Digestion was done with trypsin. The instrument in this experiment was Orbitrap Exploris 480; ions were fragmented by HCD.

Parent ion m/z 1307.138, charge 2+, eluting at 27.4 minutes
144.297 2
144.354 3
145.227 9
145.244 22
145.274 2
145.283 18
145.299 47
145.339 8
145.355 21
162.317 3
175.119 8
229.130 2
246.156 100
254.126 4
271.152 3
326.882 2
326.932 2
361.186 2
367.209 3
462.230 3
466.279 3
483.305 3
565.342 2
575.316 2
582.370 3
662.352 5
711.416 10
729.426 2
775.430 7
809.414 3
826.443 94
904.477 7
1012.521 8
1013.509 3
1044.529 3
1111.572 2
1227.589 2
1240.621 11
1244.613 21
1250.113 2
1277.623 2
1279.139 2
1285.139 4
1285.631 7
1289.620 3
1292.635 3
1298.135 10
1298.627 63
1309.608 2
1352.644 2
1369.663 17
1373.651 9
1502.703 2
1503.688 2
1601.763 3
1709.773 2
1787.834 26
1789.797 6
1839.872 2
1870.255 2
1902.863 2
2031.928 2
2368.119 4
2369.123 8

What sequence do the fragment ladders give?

The precursor at m/z 1307.138 with charge 2+ has a neutral mass of 2612.261 Da.

y ladder (C-terminus first), start = water + proton (19.018):
y1 175.119: +156.101 = R
y2 246.156: +71.037 = A
y3 361.186: +115.030 = D
y4 462.230: +101.044 = T
y5 575.316: +113.086 = L/I
y6 662.352: +87.036 = S
y7 775.430: +113.078 = L/I
y8 904.477: +129.047 = E
y ion 1244.613: +340.136 = an unresolved gap
y ion 1373.651: +129.038 = E
y ion 1502.703: +129.052 = E
y ion 1601.763: +99.060 = V
y ion 1787.834: +186.071 = a gap that fits W, or A + D, or E + G (order open)
y ion 1902.863: +115.029 = D
From: last y ion; to: whole peptide (MH+); difference: 710.41 = an unresolved gap

Beginning at a proton (1.007), read the b ions from the N-terminus:
b2 271.152: +270.145 = a gap that fits N + R (order open)
b4 483.305: +212.153 = a gap that fits L/I + V (order open)
b5 582.370: +99.065 = V
b6 711.416: +129.046 = E
b7 826.443: +115.027 = D
b ion 1111.572: +285.129 = a gap that fits E + R, or V + W (order open)
b ion 1240.621: +129.049 = E
b ion 1369.663: +129.042 = E
b ion 2368.119: +998.456 = an unresolved gap
Last b -> MH+ - H2O (whole peptide): 227.14 = a gap that fits A + R, or L/I + N, or Q + V (order open)

So far the sequence reads {270.145}{212.153}VED{186.071}VEE{340.136}ELSLTDAR, with masses in place of the unread parts. Any L could be I.

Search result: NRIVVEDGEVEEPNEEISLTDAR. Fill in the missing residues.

NR accounts for the 270.145 gap (calc. 270.144).
IV accounts for the 212.153 gap (calc. 212.152).
GE accounts for the 186.071 gap (calc. 186.064).
PNE accounts for the 340.136 gap (calc. 340.138).
Whole peptide: calculated 2612.257 Da, measured 2612.261.

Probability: 99%
Fragment assignments: 175.119 y1, 229.130 y2-NH3, 246.156 y2, 254.126 b2-NH3, 271.152 b2, 361.186 y3, 367.209 b3-NH3, 462.230 y4, 466.279 b4-NH3, 483.305 b4, 565.342 b5-NH3, 575.316 y5, 582.370 b5, 662.352 y6, 711.416 b6, 775.430 y7, 809.414 b7-NH3, 826.443 b7, 904.477 y8, 1111.572 b10, 1227.589 y11-NH3, 1240.621 b11, 1244.613 y11, 1250.113 y22²⁺, 1298.135 prec-H2O²⁺, 1298.627 prec-NH3²⁺, 1352.644 b12-NH3, 1369.663 b12, 1373.651 y12, 1502.703 y13, 1601.763 y14, 1787.834 y16, 1902.863 y17, 2368.119 b21, 2369.123 b21 iso1